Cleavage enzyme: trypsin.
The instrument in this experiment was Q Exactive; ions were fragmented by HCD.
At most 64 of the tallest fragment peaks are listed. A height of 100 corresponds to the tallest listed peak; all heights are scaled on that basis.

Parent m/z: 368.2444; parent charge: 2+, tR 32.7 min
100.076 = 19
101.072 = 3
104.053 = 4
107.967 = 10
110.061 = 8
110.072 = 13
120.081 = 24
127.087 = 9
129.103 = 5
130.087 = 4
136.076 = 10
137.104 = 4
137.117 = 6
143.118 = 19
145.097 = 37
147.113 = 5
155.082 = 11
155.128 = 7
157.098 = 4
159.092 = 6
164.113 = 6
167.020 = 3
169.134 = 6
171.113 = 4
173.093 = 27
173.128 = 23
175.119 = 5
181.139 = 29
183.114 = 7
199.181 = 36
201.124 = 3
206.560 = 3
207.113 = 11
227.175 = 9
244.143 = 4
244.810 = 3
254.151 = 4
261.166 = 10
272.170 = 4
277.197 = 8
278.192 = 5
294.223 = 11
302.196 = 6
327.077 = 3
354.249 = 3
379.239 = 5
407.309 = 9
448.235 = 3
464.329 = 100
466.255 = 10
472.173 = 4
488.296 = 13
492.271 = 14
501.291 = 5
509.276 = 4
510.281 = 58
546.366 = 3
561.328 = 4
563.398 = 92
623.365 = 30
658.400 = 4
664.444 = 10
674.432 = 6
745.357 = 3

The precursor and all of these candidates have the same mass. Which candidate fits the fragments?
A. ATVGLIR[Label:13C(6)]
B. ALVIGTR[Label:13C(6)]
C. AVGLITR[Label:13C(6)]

Option: A; peptide: ATVGLIR[Label:13C(6)]. b and y ions that find a matching peak: 7 for A, 2 for B and 3 for C.

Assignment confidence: firm, 99%
Interpreted peaks: int VG-CO at 129.103 | int GL-CO at 143.118 | a_2 at 145.097 | b_2-H2O at 155.082 | int VG at 157.098 | y_1-NH3 at 164.113 | int GL at 171.113 | b_2 at 173.093 | int TV-CO at 173.128 | y_1 at 181.139 | int TV-H2O at 183.114 | int LI-CO at 199.181 | int TV at 201.124 | int LI at 227.175 | b_3-H2O at 254.151 | y_2-NH3 at 277.197 | y_2 at 294.223 | y_3 at 407.309 | y_4 at 464.329 | y_5-NH3 at 546.366 | y_5 at 563.398 | y_6 at 664.444